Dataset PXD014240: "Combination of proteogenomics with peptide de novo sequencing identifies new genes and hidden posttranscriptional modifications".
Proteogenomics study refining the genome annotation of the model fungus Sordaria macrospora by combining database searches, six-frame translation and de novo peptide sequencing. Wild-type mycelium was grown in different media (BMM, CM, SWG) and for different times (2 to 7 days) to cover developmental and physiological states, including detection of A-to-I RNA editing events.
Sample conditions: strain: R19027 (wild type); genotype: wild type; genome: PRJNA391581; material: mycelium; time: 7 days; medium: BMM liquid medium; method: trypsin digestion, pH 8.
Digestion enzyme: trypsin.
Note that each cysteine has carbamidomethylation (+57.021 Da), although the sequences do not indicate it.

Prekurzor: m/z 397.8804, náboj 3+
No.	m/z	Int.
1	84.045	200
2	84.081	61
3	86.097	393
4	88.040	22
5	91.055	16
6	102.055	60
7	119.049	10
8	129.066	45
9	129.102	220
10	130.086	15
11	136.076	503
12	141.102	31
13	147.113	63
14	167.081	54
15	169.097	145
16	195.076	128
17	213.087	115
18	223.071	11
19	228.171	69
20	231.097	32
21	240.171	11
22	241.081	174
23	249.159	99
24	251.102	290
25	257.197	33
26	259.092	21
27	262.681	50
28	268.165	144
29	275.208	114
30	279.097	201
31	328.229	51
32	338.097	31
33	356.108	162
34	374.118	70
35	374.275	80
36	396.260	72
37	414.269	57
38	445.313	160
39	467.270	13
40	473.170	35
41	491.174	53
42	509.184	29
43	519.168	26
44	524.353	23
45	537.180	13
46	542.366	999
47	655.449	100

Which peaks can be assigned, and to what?
y5 (542.37), imm(Y) (136.08), imm(L/I) (86.10), int DY-CO (251.10), y1-H2O (129.10), int DY (279.10), imm(E-H2O) (84.05), b2-H2O (241.08), b3-H2O (356.11), y4 (445.31), int PA (169.10), int PAV (268.17), y2 (275.21), y6 (655.45), y3 (374.28), int PAVK (396.26), b3 (374.12), int VK (228.17), y1 (147.11), imm(K-NH3) (84.08), a1 (102.06), y6²⁺ (328.23), y2-H2O (257.20), a2 (231.10), int PA-CO (141.10), a4 (509.18), b4-H2O (519.17), imm(D) (88.04), b2 (259.09), y1-NH3 (130.09), b4 (537.18), y8²⁺ (467.27)

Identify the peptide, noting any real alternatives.
EEDYLPAVKK
Confidence: high, 99%

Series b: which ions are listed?
b2, b3 and b4.

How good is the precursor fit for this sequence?
The deviation from the calculated m/z of 397.8800 is +0.9 ppm.